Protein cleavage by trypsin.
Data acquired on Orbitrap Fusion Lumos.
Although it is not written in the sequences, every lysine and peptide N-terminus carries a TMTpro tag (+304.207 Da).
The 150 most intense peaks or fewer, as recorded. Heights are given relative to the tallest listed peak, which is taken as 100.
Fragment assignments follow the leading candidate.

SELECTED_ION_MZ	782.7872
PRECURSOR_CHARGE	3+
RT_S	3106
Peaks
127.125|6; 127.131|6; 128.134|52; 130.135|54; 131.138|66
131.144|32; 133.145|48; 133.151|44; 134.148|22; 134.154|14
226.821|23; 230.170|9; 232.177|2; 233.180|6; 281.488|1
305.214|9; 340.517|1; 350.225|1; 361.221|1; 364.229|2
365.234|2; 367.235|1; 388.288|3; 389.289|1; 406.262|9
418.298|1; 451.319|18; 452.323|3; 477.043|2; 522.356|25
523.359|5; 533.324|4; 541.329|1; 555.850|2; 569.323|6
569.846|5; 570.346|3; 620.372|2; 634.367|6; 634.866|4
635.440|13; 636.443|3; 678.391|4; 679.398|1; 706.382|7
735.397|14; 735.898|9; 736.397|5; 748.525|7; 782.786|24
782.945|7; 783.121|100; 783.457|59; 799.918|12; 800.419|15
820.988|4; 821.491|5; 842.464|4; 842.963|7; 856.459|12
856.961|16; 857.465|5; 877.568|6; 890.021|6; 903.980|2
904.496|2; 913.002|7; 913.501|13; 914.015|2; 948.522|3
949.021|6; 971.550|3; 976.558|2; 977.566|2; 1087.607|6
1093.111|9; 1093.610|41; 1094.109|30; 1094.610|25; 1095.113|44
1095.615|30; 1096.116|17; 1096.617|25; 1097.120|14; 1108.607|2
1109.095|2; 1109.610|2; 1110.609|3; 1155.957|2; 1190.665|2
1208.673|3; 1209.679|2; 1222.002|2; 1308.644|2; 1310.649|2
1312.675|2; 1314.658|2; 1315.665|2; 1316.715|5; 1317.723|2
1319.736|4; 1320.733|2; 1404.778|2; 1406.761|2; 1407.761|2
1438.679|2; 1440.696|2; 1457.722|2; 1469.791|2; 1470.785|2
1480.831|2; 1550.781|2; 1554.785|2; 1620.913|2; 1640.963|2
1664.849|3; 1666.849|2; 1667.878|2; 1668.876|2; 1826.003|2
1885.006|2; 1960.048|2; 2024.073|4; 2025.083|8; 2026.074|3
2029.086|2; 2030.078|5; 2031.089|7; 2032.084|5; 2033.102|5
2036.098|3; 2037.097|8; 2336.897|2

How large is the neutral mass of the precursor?
2345.340 Da, i.e. (m/z − 1.00728) × 3.

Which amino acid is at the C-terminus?
K = lysine.

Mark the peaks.
tag reporter = 127.125 | tag reporter = 127.131 | tag reporter = 128.134 | tag reporter = 130.135 | tag reporter = 131.138 | tag reporter = 131.144 | tag reporter = 133.145 | tag reporter = 133.151 | tag reporter = 134.148 | tag reporter = 134.154 | whole tag = 305.214 | b(1) = 406.262 | y(1) = 451.319 | y(1) isotope = 452.323 | y(2) = 522.356 | y(2) isotope = 523.359 | a(2) = 541.329 | b(2) = 569.323 | b(4)++ = 569.846 | b(4)++ isotope = 570.346 | b(5)++ = 634.367 | b(5)++ isotope = 634.866 | y(3) = 635.440 | y(3) isotope = 636.443 | a(3) = 678.391 | a(3) isotope = 679.398 | b(3) = 706.382 | b(7)++ = 735.397 | b(7)++ isotope = 735.898 | b(7)++ 2nd isotope = 736.397 | y(4) = 748.525 | precursor+++ = 782.786 | b(8)++ = 799.918 | b(8)++ isotope = 800.419 | y(9)++ = 820.988 | y(9)++ isotope = 821.491 | b(9)++ = 856.459 | b(9)++ isotope = 856.961 | b(9)++ 2nd isotope = 857.465 | y(5) = 877.568 | b(10)-NH3++ = 904.496 | b(10)++ = 913.002 | b(10)++ isotope = 913.501 | b(11)++ = 948.522 | b(11)++ isotope = 949.021 | y(8)-H2O = 1190.665 | y(8) = 1208.673 | y(8) isotope = 1209.679 | b(7) = 1469.791 | b(7) isotope = 1470.785 | y(9) = 1640.963

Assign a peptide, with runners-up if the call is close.
1. TYHKESDELIAK (confidence 99%)

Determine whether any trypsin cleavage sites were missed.
1, C-terminal to K4.